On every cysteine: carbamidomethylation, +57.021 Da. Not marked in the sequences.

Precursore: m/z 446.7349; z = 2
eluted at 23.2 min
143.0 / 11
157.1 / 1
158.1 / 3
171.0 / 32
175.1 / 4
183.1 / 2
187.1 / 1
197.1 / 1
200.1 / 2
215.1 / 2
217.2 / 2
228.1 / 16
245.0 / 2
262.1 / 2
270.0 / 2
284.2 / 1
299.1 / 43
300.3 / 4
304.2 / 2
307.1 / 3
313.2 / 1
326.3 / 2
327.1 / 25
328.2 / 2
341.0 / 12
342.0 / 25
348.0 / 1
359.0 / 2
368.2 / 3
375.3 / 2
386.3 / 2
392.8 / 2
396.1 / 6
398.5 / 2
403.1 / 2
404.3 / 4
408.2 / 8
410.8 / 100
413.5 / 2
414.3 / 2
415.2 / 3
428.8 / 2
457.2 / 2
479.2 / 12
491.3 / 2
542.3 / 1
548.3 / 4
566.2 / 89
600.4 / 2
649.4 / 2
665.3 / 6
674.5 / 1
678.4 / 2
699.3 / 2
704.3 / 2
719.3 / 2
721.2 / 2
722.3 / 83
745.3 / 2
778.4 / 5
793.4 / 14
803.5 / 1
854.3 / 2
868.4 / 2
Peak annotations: 143.0 (a2), 171.0 (b2), 228.1 (b3), 307.1 (y2), 327.1 (b4), 386.3 (a5), 408.2 (y3), 414.3 (b5), 479.2 (y4), 548.3 (y5-H2O), 566.2 (y5), 665.3 (y6), 704.3 (y7-H2O), 722.3 (y7), 793.4 (y8)
Top candidate: VAGVSATCK - 0.99
PTMs: only the fixed ones
Precursor mass error: +7.7 ppm
Intensity explained: 53%
Bond coverage: 7 of 8

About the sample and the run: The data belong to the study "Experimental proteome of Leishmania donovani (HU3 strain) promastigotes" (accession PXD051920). The sample is from Leishmania donovani. Conditions of this sample: strain: HU3; material: promastigote cells; time: mid-logarithmic growth phase; medium: RPMI with 10% fetal bovine serum and hemin. Digestion protease: trypsin. Run on LTQ Orbitrap Velos. Fragments were measured at unit resolution, so match them within 0.5 m/z.